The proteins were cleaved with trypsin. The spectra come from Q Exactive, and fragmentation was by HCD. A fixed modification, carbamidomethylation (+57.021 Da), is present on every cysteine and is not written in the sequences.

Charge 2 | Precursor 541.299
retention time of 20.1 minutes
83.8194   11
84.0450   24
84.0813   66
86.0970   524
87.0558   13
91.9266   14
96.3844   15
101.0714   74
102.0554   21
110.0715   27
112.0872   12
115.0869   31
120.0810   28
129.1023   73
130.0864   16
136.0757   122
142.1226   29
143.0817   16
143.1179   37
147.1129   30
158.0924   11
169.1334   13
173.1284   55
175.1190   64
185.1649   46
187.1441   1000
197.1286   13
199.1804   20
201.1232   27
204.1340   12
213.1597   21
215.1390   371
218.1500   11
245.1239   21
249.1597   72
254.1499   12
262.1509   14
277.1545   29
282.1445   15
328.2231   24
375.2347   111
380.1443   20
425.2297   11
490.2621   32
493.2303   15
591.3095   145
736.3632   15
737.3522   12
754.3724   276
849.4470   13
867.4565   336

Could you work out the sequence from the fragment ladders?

The uncharged mass of the precursor at m/z 541.299 (2+) is 1080.583 Da.

Beginning at water plus a proton (19.018), read the y ions from the C-terminus:
y1 175.1190: +156.1012 = R
y2 262.1509: +87.0319 = S
y3 375.2347: +113.0838 = L/I
y4 490.2621: +115.0274 = D
y5 591.3095: +101.0474 = T
y6 754.3724: +163.0629 = Y
y7 867.4565: +113.0841 = L/I
Whole peptide (MH+) minus the last y ion: 214.13 = perhaps L/I + T (order unknown)

b ladder, read from the N-terminal end, beginning with a proton (1.007):
b2 215.1390: +214.1317 = perhaps L/I + T (order unknown)
b3 328.2231: +113.0841 = L/I

From these steps alone: <214.1317>LYTDLSR. L stands for leucine or isoleucine, which have the same mass.

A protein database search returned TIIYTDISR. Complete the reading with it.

The gap of 214.1317 is TI, calculated 214.132.
Total: 1080.582 Da calculated, 1080.583 Da from the precursor.

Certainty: very strong
Assigned peaks:
86.10: imm L/I
112.09: imm R-NH3
136.08: imm Y
158.09: y1-NH3
173.13: internal IS-CO
175.12: y1
187.14: a2
197.13: b2-H2O
201.12: internal IS
215.14: b2
245.12: y2-NH3
249.16: internal IY-CO
262.15: y2
277.15: internal IY
328.22: b3
375.23: y3
380.14: internal YTD
425.23: y7-H2O 2+
490.26: y4
493.23: internal IYTD
591.31: y5
736.36: y6-H2O
737.35: y6-NH3
754.37: y6
849.45: y7-H2O
867.46: y7